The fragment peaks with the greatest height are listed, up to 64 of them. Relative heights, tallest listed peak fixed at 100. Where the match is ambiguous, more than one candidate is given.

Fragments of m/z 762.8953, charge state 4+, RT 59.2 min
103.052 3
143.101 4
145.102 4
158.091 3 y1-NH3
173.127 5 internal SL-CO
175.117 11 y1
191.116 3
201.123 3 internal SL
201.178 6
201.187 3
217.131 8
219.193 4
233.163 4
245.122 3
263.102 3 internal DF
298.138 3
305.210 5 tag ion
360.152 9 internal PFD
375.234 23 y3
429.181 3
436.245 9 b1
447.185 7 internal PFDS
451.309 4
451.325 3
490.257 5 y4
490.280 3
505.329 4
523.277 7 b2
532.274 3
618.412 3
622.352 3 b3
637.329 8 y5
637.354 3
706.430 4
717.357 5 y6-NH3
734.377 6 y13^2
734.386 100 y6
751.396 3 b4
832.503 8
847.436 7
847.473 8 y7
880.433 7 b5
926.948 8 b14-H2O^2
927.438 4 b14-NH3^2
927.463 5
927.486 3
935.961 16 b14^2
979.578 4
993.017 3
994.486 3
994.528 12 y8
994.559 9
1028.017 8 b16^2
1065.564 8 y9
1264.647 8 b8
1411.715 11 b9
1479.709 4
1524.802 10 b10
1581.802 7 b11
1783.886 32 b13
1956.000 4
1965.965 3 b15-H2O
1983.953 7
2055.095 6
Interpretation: [+304.2054]-MSVEEIRDFIGSDSLAFLPFDSLR
Confidence in the match: 99%
Mods: an iTRAQ 8-plex tag on the N-terminus; Theoretical neutral mass: 3047.5581 Da; Error: -2.0 ppm; Backbone bonds with an ion: 19 of 23; Stretches of unproven order: I6-D8, S12-D13, S22-L23

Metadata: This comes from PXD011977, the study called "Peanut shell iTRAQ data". Sample: Arachis hypogaea. Sample details: run type: fraction series; material: shell; extract: high-pH reversed-phase peptide fraction; itraq channels: mixed treatment conditions. Digestion was done with trypsin. The data come from TripleTOF 5600.